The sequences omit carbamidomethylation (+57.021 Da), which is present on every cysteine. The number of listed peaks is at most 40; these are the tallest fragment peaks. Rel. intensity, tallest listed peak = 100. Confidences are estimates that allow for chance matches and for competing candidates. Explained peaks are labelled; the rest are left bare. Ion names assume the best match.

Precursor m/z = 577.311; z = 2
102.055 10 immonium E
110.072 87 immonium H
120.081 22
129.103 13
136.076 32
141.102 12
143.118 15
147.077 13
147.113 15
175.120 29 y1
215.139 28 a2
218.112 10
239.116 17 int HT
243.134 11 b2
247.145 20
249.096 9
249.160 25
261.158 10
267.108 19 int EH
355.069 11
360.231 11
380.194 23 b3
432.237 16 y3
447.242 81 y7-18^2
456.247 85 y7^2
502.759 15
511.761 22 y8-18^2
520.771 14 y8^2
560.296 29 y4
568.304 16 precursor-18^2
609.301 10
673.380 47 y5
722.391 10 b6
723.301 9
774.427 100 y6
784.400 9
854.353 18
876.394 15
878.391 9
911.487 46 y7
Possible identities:
1) IEHTLQWAR: 0.85
2) IEHTIQWAR: 0.15
I/L variants: identical fragment masses.
Modifications: none
Formula: C52H80N16O14
Theoretical neutral mass: 1152.6040 Da
Intensity explained: 69%
Bonds covered: 7 of 8
Measured neutral mass: 1152.607 Da

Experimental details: Sample details: organism: Gallus gallus; fraction: high-pH fraction 7. Proteins were proteolysed with trypsin. Fragmentation was carried out by HCD, with Q Exactive as the instrument.